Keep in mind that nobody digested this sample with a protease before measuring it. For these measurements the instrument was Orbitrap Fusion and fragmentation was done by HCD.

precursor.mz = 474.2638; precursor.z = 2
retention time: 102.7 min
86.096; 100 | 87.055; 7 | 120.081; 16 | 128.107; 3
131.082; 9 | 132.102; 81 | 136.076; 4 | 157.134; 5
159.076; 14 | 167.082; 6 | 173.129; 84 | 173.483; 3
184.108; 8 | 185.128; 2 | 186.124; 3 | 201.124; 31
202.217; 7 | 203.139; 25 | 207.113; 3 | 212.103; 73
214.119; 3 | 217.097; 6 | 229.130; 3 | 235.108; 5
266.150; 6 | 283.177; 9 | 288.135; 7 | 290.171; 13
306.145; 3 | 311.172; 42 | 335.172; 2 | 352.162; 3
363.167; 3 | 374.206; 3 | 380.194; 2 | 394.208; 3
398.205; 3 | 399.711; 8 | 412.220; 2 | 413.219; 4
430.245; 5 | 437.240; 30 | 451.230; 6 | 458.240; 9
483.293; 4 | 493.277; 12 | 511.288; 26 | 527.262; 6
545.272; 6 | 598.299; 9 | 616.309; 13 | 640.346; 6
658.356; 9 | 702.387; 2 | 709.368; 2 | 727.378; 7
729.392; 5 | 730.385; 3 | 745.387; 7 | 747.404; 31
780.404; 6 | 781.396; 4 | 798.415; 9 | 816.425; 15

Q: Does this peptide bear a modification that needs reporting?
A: None.

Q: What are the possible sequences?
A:
1) SLPNVFSAL - high

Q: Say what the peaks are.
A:
132.102  y1
203.139  y2
290.171  y3
437.240  y4
747.404  y7
201.124  b2
412.220  b4
511.288  b5
658.356  b6
745.387  b7
816.425  b8
185.128  y2-H2O
729.392  y7-H2O
730.385  y7-NH3
394.208  b4-H2O
493.277  b5-H2O
640.346  b6-H2O
727.378  b7-H2O
798.415  b8-H2O
173.129  a2
483.293  a5
131.082  internal SA-CO
159.076  internal SA
184.108  internal PN-CO
186.124  internal NV-CO
207.113  internal FS-CO
212.103  internal PN
214.119  internal NV
217.097  internal FS-H2O
235.108  internal FS
288.135  internal FSA-H2O
306.145  internal FSA
311.172  internal PNV
458.240  internal PNVF
545.272  internal PNVFS
616.309  internal PNVFSA
86.096  Imm-L/I
87.055  Imm-N
120.081  Imm-F

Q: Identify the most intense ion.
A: m/z 86.096 represents Imm-L/I, namely the immonium ion of leucine or isoleucine.

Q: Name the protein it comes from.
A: E3 ubiquitin-protein ligase HUWE1 (HUWE1, Q7Z6Z7), residues 603 to 611.